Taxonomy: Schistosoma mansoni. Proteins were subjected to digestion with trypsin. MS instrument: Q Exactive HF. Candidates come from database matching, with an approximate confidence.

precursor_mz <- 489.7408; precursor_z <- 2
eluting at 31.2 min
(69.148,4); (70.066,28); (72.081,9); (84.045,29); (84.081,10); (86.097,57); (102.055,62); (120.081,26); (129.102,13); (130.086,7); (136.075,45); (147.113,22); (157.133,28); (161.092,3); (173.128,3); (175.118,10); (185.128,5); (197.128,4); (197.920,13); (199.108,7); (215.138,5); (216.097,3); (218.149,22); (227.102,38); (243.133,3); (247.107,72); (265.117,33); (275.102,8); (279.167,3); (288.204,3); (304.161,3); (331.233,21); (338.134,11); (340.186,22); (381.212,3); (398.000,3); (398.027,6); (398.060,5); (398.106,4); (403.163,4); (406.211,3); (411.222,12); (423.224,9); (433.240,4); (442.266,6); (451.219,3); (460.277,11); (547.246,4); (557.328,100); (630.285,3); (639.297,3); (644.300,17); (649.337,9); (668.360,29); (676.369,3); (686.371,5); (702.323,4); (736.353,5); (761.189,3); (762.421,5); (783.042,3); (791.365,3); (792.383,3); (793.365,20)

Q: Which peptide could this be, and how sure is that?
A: EYEPEIAK (99%)

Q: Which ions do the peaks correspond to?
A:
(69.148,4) [?]; (70.066,28) [P immonium]; (72.081,9) [?]; (84.045,29) [E-H2O immonium]; (84.081,10) [K-NH3 immonium]; (86.097,57) [L/I immonium]; (102.055,62) [a1]; (120.081,26) [?]; (129.102,13) [y1-H2O]; (130.086,7) [y1-NH3]; (136.075,45) [Y immonium]; (147.113,22) [y1]; (157.133,28) [int. IA-CO]; (161.092,3) [?]; (173.128,3) [?]; (175.118,10) [?]; (185.128,5) [int. IA]; (197.128,4) [?]; (197.920,13) [?]; (199.108,7) [int. EP-CO]; (215.138,5) [int. EI-CO]; (216.097,3) [?]; (218.149,22) [y2]; (227.102,38) [int. EP]; (243.133,3) [int. EI]; (247.107,72) [?]; (265.117,33) [a2]; (275.102,8) [b2-H2O]; (279.167,3) [y5++]; (288.204,3) [?]; (304.161,3) [?]; (331.233,21) [y3]; (338.134,11) [?]; (340.186,22) [int. PEI]; (381.212,3) [?]; (398.000,3) [?]; (398.027,6) [?]; (398.060,5) [?]; (398.106,4) [?]; (403.163,4) [?]; (406.211,3) [?]; (411.222,12) [int. PEIA]; (423.224,9) [?]; (433.240,4) [?]; (442.266,6) [y4-H2O]; (451.219,3) [?]; (460.277,11) [y4]; (547.246,4) [?]; (557.328,100) [y5]; (630.285,3) [?]; (639.297,3) [?]; (644.300,17) [?]; (649.337,9) [?]; (668.360,29) [y6-H2O]; (676.369,3) [?]; (686.371,5) [y6]; (702.323,4) [?]; (736.353,5) [?]; (761.189,3) [?]; (762.421,5) [?]; (783.042,3) [?]; (791.365,3) [?]; (792.383,3) [?]; (793.365,20) [?]

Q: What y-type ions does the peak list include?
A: y1, y2, y3, y4, y5 and y6.